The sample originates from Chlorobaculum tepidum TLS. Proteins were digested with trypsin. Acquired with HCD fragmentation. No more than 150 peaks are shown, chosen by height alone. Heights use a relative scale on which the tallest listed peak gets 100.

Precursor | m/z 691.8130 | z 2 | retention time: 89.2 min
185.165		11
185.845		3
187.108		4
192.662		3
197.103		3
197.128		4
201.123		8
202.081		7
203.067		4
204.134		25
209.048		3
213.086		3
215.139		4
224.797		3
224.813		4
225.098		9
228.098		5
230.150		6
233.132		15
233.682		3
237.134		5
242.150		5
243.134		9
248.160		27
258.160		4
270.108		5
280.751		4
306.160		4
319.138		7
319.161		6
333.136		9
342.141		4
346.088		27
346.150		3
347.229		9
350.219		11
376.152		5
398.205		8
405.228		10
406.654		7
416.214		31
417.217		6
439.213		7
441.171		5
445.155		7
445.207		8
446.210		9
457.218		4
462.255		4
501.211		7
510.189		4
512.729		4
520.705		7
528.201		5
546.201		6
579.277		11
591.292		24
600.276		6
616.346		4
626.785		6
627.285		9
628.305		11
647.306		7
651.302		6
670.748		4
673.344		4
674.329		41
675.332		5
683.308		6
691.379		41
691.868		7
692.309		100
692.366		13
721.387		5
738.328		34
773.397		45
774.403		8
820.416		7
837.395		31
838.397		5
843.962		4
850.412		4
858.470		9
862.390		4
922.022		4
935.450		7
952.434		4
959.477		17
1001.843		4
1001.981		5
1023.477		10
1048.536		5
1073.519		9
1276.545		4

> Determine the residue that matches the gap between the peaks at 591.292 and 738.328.
The gap equals 147.036 and corresponds to methionine (M) with oxidation, which has a residue mass of 147.035.

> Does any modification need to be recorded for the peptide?
Yes. Modification(s): oxidation on M7.

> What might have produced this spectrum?
ASSNWVM(+15.99)GEVMR
Reliability: very strong

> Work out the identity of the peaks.
ion	m/z
y2	306.16
y3	405.23
y5	591.29
y6	738.33
y7	837.40
y8	1023.48
y6-CH4SO	674.33
y7-CH4SO	773.40
y8-CH4SO	959.48
y9-CH4SO	1073.52
b3-H2O	228.10
b4-H2O	342.14
b6-H2O	627.29
y6-CH4SO isotope	675.33
y7-CH4SO isotope	774.40
y7 isotope	838.40
Likely also present: LVHSSESHM(+15.99)IDLQYPDGK/3 at m/z 691.33, with y2 204.13, y3 319.16, b3 350.22, y4 416.21, y5 579.28, y7 820.42, y8 935.45, y9 1048.54